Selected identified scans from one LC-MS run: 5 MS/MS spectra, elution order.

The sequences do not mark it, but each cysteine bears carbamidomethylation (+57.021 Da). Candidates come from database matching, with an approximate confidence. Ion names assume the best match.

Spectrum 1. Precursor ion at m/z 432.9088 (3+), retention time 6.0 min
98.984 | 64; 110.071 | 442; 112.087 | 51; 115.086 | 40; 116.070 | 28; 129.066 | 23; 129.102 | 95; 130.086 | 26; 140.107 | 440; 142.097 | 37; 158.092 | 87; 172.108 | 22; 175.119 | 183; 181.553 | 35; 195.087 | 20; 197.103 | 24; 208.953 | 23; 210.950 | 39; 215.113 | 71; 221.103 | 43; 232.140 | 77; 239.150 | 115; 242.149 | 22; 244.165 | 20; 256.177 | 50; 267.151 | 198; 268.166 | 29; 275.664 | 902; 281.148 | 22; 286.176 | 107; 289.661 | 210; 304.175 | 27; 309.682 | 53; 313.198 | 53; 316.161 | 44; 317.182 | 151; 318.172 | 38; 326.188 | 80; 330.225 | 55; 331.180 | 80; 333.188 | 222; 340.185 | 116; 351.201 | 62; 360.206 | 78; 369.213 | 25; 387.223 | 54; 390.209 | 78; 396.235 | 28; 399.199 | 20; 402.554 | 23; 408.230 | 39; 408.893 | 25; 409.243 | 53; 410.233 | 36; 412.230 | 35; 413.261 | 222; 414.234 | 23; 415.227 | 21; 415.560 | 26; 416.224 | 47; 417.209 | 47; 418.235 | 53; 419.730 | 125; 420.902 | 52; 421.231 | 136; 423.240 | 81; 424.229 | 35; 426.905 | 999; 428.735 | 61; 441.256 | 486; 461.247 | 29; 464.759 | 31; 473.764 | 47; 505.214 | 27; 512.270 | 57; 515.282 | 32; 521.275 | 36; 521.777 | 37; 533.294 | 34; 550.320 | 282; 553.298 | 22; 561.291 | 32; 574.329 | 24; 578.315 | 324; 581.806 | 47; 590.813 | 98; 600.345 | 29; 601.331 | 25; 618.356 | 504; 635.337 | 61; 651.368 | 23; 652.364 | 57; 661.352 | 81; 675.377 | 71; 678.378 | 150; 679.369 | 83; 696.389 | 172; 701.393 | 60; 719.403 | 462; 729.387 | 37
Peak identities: 110.071 (immonium H), 112.087 (immonium R-NH3), 158.092 (y1-NH3), 175.119 (y1), 215.113 (y2-NH3), 232.140 (y2), 239.150 (b2-NH3), 256.177 (b2), 268.166 (int(TK[Propionyl]-H2O)), 281.148 (b5-NH3^2+), 286.176 (int(TK[Propionyl])), 289.661 (b5^2+), 309.682 (y5^2+), 313.198 (b3), 316.161 (y3-NH3), 331.180 (b6-H2O^2+), 333.188 (y3), 340.185 (b6^2+), 351.201 (y6-H2O^2+), 360.206 (y6^2+), 369.213 (int(TK[Propionyl]T-H2O)), 387.223 (int(TK[Propionyl]T)), 413.261 (a4), 416.224 (y4-H2O), 417.209 (y4-NH3), 419.730 (y7-H2O^2+), 424.229 (b4-NH3), 426.905 (parent-H2O^3+), 428.735 (y7^2+), 441.256 (b4), 473.764 (b8-H2O^2+), 512.270 (y9-H2O^2+), 521.275 (y9^2+), 521.777 (y9^2+ iso1), 533.294 (b9^2+), 550.320 (a5), 561.291 (b5-NH3), 578.315 (b5), 590.813 (y10-NH3^2+), 600.345 (y5-H2O), 601.331 (y5-NH3), 618.356 (y5), 651.368 (a6), 661.352 (b6-H2O), 679.369 (b6), 701.393 (y6-H2O), 719.403 (y6)
Candidate sequences:
1) VRGQHTK[Propionyl]TTGR 90%

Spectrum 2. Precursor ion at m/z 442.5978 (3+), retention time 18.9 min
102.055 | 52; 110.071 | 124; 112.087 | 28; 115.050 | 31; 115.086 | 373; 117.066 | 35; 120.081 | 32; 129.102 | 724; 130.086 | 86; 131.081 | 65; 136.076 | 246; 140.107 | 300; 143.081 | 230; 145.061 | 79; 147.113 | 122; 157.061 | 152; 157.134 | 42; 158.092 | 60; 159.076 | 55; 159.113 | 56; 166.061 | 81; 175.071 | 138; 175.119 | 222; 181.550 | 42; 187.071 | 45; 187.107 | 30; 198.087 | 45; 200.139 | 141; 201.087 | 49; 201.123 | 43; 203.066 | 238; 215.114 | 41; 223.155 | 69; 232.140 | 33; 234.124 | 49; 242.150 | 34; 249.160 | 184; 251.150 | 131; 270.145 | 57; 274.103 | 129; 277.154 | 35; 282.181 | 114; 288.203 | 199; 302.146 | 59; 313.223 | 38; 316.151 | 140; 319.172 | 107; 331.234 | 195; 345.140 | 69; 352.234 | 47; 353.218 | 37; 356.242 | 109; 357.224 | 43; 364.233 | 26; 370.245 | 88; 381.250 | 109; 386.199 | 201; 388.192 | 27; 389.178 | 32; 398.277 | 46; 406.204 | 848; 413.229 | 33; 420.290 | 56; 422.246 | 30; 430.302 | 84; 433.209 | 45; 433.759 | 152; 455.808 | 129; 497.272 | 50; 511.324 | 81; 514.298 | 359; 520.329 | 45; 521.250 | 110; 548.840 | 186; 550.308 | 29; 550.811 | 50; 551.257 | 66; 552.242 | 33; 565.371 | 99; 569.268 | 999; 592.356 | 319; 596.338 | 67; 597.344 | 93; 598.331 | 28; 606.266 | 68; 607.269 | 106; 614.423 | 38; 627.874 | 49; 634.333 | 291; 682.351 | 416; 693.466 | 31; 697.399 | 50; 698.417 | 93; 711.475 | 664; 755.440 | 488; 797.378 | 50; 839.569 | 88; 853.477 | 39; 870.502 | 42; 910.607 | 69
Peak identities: 102.055 (immonium E), 115.086 (a2), 129.102 (y1-H2O), 130.086 (y1-NH3), 143.081 (b2), 147.113 (y1), 274.103 (int(SGE)), 313.223 (y2-H2O), 331.234 (y2), 345.140 (int(ASGE)), 356.242 (y5^2+), 381.250 (int(PK[Propionyl]V)), 420.290 (y6^2+), 430.302 (y3), 455.808 (y7^2+), 511.324 (y8-H2O^2+), 520.329 (y8^2+), 548.840 (y9^2+), 565.371 (int(PK[Propionyl]VK[Propionyl])), 592.356 (y10^2+), 614.423 (y4), 627.874 (y11^2+), 711.475 (y5), 839.569 (y6), 910.607 (y7)
Candidate sequences:
1) AASGEAKPK[Propionyl]VK[Propionyl]K 90%

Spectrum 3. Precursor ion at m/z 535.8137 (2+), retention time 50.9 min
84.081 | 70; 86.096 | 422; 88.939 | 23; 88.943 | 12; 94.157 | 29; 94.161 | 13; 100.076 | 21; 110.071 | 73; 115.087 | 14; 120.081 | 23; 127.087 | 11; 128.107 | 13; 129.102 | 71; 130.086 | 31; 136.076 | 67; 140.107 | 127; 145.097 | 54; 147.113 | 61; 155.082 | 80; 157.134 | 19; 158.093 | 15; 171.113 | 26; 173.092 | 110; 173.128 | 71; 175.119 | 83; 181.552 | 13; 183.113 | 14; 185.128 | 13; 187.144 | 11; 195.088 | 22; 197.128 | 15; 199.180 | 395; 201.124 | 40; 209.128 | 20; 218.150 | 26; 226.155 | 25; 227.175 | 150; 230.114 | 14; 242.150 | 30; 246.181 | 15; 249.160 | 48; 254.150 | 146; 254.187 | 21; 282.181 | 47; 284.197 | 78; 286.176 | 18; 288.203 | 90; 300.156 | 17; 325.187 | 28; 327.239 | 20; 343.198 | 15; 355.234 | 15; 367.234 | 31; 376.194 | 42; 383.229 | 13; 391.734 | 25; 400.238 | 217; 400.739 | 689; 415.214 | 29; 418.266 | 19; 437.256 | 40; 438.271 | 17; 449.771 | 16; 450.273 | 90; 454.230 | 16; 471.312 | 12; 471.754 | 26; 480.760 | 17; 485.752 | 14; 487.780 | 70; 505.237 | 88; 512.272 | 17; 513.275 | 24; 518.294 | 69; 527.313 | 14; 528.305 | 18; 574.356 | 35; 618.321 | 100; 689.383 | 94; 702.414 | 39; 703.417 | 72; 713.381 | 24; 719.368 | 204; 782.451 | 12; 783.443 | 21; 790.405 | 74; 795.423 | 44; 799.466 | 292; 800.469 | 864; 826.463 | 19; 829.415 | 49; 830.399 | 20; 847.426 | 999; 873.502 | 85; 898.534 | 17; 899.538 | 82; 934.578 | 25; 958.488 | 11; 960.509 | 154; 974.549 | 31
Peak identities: 86.096 (immonium L/I), 145.097 (a2), 155.082 (b2-H2O), 158.093 (y1-NH3), 173.092 (b2), 175.119 (y1), 254.150 (b3-H2O), 288.203 (y2), 343.198 (y5-NH3^2+), 383.229 (int(PK[Propionyl]T)), 400.238 (y6^2+), 449.771 (y7^2+), 512.272 (int(PK[Propionyl]TE)), 518.294 (y4), 528.305 (int(K[Propionyl]TEI)), 702.414 (y5), 799.466 (y6), 898.534 (y7)
Candidate sequences:
1) ATVPK[Propionyl]TEIR 90%

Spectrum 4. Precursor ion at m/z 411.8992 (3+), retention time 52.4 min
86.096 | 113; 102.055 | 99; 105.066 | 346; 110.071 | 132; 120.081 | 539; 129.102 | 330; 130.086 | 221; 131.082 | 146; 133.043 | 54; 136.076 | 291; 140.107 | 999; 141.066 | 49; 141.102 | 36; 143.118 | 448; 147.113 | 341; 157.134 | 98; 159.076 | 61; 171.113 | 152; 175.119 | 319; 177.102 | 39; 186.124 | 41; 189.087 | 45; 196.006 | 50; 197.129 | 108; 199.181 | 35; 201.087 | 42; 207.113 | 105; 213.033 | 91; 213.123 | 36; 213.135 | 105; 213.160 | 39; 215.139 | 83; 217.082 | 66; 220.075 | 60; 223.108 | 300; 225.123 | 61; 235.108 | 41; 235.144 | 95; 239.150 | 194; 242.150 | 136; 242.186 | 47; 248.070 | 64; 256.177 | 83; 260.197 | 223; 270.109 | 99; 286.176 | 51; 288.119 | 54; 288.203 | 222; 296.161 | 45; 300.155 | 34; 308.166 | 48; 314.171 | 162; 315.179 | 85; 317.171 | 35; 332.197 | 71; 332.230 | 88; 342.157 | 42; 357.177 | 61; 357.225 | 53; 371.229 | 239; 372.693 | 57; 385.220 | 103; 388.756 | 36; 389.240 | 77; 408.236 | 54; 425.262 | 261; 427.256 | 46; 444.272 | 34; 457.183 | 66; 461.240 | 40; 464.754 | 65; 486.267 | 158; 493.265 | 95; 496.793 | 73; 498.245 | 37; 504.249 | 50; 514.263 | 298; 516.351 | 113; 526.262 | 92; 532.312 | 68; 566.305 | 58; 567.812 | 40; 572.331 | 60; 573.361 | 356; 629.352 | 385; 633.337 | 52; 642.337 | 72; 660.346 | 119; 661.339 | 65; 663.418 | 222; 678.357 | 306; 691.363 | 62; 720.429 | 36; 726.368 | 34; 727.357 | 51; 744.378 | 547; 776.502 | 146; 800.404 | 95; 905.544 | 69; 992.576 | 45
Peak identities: 86.096 (immonium L/I), 102.055 (immonium E), 120.081 (b2-NH3^2+), 129.102 (y1-H2O), 130.086 (y1-NH3), 147.113 (y1), 239.150 (b2-NH3), 242.186 (y2-H2O), 256.177 (b2), 260.197 (y2), 357.225 (a3), 371.229 (y3-H2O), 385.220 (b3), 389.240 (y3), 427.256 (int(K[Propionyl]EL)), 461.240 (int(EFK[Propionyl])), 486.267 (a4), 514.263 (b4), 567.812 (y8^2+), 573.361 (y4), 720.429 (y5)
Candidate sequences:
1) VREEFK[Propionyl]ELK 90%

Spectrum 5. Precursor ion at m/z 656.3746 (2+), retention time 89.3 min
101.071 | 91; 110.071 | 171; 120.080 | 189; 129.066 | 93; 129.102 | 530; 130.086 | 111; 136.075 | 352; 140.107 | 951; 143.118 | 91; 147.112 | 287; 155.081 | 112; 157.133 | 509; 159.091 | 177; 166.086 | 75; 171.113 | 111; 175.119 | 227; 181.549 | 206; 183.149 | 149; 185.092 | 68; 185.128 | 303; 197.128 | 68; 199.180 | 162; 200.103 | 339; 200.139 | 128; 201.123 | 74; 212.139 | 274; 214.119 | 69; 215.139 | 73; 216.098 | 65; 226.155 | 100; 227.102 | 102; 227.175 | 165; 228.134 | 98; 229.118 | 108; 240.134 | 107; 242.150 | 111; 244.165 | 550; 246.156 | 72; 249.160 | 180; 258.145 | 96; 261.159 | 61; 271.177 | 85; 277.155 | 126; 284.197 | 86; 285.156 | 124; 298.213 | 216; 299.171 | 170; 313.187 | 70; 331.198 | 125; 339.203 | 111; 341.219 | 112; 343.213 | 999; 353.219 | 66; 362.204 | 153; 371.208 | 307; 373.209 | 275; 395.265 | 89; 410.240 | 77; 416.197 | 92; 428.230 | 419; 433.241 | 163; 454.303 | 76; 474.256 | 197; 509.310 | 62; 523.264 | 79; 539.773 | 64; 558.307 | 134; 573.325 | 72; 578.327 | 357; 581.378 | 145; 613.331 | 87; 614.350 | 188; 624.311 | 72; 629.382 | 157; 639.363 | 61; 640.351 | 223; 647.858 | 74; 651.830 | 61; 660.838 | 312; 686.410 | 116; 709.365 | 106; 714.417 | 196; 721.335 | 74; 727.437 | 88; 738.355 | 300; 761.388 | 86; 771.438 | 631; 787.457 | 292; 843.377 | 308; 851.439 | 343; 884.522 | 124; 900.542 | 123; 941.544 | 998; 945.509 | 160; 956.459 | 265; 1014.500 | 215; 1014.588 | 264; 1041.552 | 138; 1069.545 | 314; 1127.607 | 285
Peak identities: 101.071 (immonium Q), 129.102 (y1-H2O), 130.086 (y1-NH3), 147.112 (y1), 157.133 (a1), 159.091 (immonium W), 228.134 (int(GLG)), 258.145 (y2-NH3), 339.203 (int(GPK[Propionyl])), 343.213 (a2), 353.219 (int(PK[Propionyl]A)), 362.204 (y3), 371.208 (b2), 410.240 (int(GPK[Propionyl]A)), 428.230 (b3), 433.241 (y4), 647.858 (parent-NH3^2+), 714.417 (y6), 771.438 (y7), 884.522 (y8), 941.544 (y9)
Candidate sequences:
1) K[Propionyl]WGLGPK[Propionyl]ASQK 90%

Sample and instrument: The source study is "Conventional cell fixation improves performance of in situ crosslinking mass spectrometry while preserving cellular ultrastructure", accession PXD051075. Species in the dataset: Escherichia coli and Homo sapiens. For digestion, trypsin was used. Data were collected with HCD fragmentation on Orbitrap Eclipse.